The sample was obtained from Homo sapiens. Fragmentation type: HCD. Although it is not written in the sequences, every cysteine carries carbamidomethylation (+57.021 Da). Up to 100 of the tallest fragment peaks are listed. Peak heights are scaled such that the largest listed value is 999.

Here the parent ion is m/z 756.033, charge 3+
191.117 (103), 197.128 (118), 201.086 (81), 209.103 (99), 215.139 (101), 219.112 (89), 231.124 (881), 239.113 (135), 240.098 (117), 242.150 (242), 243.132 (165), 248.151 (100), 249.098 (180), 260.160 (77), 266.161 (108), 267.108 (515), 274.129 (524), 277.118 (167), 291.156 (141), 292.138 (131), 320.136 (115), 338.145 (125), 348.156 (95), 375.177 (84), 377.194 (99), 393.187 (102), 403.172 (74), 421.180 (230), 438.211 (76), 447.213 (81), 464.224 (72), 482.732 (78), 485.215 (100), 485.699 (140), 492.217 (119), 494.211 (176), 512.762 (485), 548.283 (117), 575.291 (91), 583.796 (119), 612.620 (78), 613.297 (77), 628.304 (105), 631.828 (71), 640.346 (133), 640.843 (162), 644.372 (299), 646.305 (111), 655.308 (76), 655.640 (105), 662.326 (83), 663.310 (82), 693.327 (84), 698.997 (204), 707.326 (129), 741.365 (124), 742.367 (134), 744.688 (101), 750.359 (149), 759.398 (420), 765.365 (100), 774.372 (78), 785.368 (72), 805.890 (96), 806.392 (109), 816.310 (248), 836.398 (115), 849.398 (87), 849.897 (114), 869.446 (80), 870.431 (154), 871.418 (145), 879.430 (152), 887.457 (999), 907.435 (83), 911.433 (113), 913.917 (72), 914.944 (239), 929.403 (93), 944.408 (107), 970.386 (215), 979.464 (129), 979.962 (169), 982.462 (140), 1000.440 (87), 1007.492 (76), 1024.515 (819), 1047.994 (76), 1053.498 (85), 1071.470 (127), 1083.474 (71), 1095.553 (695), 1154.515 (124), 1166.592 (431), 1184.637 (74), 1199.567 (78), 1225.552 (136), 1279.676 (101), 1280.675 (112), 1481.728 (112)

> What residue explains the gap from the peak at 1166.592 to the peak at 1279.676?
Observed 113.084, residue mass 113.084, matched to leucine or isoleucine (L/I).

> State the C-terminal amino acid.
Leucine or isoleucine [L/I].

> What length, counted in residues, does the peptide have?
Peptide length = 19 residues.

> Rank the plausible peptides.
[Carbamyl]-KHEAFESDLAAHQDRVEQI
P(correct): 99%

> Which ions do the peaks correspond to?
887.457 y7, 1024.515 y8, 1095.553 y9, 267.108 HE internal, 512.762 y8 2+, 1166.592 y10, 759.398 y6, 644.372 y5, 242.150 y2-H2O, 914.944 y16 2+, 421.180 b3-NH3, 970.386 b8-NH3, 698.997 y18 3+, 249.098 HE-H2O internal, 494.211 b8 2+, 979.962 y17 2+ iso1, 277.118 FE internal, 243.132 y2-NH3, 640.843 y11 2+ iso1, 870.431 y7-NH3, 879.430 y15 2+, 750.359 parent-NH3 3+, 291.156 b2-H2O, 485.699 b8-NH3 2+, 1225.552 b11-NH3, 239.113 HE-CO internal, 742.367 y6-NH3, 640.346 y11 2+, 292.138 b2-NH3, 979.464 y17 2+, 338.145 HEA internal, 1154.515 b10-NH3, 741.365 y13 2+, 492.217 b4-NH3, 583.796 y10 2+, 548.283 y9 2+, 320.136 HEA-H2O internal, 1481.728 y13, 1280.675 y11 iso1, 806.392 y14 2+ iso1, 191.117 AF-CO internal, 1279.676 y11, 485.215 HEAF internal, 209.103 AH internal, 805.890 y14 2+, 348.156 EAF internal, 575.291 y10-NH3 2+, 219.112 AF internal, 201.086 EA internal, 869.446 y7-H2O, 260.160 y2, 438.211 b3, 1047.994 y18 2+, 1007.492 y8-NH3, 631.828 y11-NH3 2+, 1083.474 b9-NH3